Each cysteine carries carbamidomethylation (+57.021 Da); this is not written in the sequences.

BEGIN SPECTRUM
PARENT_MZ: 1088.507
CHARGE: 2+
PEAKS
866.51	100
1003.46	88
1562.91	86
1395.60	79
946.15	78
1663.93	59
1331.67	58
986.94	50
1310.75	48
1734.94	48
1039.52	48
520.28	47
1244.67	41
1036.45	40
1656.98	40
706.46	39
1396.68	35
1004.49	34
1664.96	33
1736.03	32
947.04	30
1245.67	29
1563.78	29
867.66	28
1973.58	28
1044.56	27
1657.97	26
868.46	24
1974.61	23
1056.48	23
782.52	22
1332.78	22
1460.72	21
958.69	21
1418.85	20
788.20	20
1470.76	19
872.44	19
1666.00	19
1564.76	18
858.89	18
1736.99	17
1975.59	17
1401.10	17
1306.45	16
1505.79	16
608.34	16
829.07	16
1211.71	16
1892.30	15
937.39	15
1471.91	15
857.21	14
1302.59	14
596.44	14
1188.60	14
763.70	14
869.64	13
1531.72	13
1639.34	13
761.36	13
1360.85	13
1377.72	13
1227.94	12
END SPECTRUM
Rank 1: VWGVATGSSSGLAHCSVSGGDGK
Assignment confidence: near certain
Molecular formula: C90H142N28O33S | Bonds covered: 12 of 22 | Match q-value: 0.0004 | Protein: Trinucleotide repeat-containing gene 6C protein (TNRC6C, Q9HCJ0) | Location: 261-283 | Species: Homo sapiens | Observed mass: 2174.999 Da | Residues whose order the peaks leave open: V1-W2, G3-V4, G11-A13, S16-V17, S18-K23
Peaks accounted for: 866.51 (y9); 1003.46 (y10); 1562.91 (y17); 946.15 (y21++); 1663.93 (y18); 1331.67 (y14); 1310.75 (b14); 1734.94 (y19); 520.28 (y6); 1244.67 (y13); 1656.98 (b17); 706.46 (y8); 1004.49 (y10 isotope); 1664.96 (y18 isotope); 1736.03 (y19 isotope); 1245.67 (y13 isotope); 1563.78 (y17 isotope); 867.66 (y9 isotope); 1657.97 (b17 isotope); 1056.48 (y11-H2O); 1332.78 (y14 isotope); 1418.85 (y15); 1470.76 (b15); 1505.79 (y16); 829.07 (b17++); 1471.91 (b15 isotope); 596.44 (b6-H2O)

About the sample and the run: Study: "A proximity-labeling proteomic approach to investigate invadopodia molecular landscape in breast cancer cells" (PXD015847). Source species: Homo sapiens. Recorded for this sample: strain: MDA-MB-231; material: cells; extract: avidin pulldown of biotinylated proteins. Proteins were digested with trypsin. Source instrument: LTQ Orbitrap Velos. The fragment scans are low resolution (about ±0.5 m/z).